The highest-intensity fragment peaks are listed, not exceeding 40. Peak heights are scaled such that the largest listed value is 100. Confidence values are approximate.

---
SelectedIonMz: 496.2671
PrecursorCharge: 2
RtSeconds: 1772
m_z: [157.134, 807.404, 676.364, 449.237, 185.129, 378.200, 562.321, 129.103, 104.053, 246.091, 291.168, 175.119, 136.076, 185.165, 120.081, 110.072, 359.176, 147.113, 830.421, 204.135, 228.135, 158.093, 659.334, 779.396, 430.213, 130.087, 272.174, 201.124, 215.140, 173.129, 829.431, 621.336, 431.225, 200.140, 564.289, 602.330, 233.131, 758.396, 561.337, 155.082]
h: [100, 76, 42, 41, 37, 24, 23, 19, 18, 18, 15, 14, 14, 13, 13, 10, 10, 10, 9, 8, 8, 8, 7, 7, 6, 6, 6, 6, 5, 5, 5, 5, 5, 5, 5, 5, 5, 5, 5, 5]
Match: AIMNIASSGK (prob. 99%)
Modified residues: none
Precursor mass error: +2.9 ppm
Precursor neutral mass: 990.520 Da
Residues whose order the peaks leave open: A1-I2
Peak annotations:
y1: 147.113
y2: 204.135
y3: 291.168
y4: 378.200
y5: 449.237
y6: 562.321
y7: 676.364
y8: 807.404
b2: 185.129
b4: 430.213
y1-18: 129.103
y1-17: 130.087
y5-18: 431.225
y7-17: 659.334
a2: 157.134
NI-28 internal: 200.140
NI internal: 228.135
MN internal: 246.091
IMN internal: 359.176
imm(M): 104.053

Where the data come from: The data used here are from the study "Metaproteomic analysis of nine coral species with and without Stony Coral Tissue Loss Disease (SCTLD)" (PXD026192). Protease: trypsin. Note that the instrument was Orbitrap Fusion Lumos.